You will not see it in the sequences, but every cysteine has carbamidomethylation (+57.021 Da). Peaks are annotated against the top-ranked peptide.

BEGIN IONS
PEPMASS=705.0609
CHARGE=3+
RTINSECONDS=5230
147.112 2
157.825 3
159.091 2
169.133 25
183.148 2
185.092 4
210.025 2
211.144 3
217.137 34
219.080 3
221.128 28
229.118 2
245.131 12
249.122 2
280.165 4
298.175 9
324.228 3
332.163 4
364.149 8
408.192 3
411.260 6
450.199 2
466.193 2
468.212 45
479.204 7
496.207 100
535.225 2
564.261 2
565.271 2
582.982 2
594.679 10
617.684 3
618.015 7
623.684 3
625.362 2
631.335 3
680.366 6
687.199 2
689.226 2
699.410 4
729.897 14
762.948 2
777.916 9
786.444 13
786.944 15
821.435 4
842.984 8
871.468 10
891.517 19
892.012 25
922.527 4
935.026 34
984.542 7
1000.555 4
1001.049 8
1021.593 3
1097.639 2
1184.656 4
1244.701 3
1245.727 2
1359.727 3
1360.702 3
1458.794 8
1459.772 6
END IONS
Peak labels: {"y(1) +K": 147.11, "y(6)": 699.41, "y(8) +GD": 871.47, "y(9) +L": 984.54, "y(10) +L": 1097.64, "y(11) +F": 1244.70, "y(12) +D": 1359.73, "y(12)^2": 680.37, "y(13) +V": 1458.79, "y(13)^2": 729.90, "y(14)^2 +I": 786.44, "y(15)^2 +L": 842.98, "y(16)^2 +P": 891.52, "y(16)^3": 594.68, "y(17)^2 +S": 935.03, "y(17)^3": 623.68, "y(18)^2 +M": 1000.56, "b(2) +IM": 245.13, "b(3) +S": 332.16, "a(2)": 217.14, "internal-SPL-18": 280.17, "internal-SPL": 298.18, "internal-PLI": 324.23, "internal-SPLI": 411.26, "y(14)^2 13C": 786.94, "y(16)^2 13C": 892.01, "y(18)^2 13C": 1001.05}
Candidates:
- IMSPLIVDFLLGDRPLGEK - 0.99
Chemical formula: C97H161N23O27S
Theoretical neutral mass: 2112.1653 Da
Error: -2.1 ppm
Share of listed intensity explained: 47%
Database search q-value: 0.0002
Order taken from the database: G12-D13, R14-E18

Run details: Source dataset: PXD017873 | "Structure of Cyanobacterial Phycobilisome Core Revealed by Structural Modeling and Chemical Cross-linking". Material from Synechocystis sp. PCC 6803 substr. GT-S was analysed. Sample details: treatment: BS3 chemical cross-linking. Digested with trypsin. The mass spectrometer used for acquisition was Q Exactive HF.